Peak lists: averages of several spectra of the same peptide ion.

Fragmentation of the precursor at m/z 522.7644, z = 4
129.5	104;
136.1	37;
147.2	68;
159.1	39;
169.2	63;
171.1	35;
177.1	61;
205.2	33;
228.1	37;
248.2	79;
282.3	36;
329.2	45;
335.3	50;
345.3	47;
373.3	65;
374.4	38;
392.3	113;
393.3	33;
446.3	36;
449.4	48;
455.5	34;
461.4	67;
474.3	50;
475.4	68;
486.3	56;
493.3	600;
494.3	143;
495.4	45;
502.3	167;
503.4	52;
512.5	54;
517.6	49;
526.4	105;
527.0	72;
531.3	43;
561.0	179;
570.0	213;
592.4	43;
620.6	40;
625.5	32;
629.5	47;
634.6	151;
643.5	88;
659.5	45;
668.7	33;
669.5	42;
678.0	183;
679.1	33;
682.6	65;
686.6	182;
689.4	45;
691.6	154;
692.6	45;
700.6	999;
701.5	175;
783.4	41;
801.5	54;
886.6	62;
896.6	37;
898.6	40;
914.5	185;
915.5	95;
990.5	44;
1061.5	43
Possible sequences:
1. RSEEPTTLHSFNPVTGSTK (high)
Formula: C89H142N26O32
Peak labels:
- 147.2: y1
- 248.2: y2
- 335.3: y3
- 373.3: b3
- 392.3: y4
- 393.3: y4 13C
- 474.3: a4
- 475.4: y5-H2O
- 493.3: y5
- 494.3: y5 13C
- 502.3: b4
- 503.4: b4 13C
- 526.4: b9 2+
- 561.0: b10-H2O 2+
- 570.0: b10 2+
- 592.4: y6
- 634.6: b11-H2O 2+
- 643.5: b11 2+
- 689.4: y7
- 691.6: b12-H2O 2+
- 700.6: b12 2+
- 783.4: b7-H2O
- 801.5: b7
- 886.6: a8
- 896.6: b8-H2O
- 914.5: b8
- 915.5: b8 13C

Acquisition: The sample was prepared from Zea mays. Fragmentation: HCD. Fragments were measured at unit resolution, so match them within 0.5 m/z.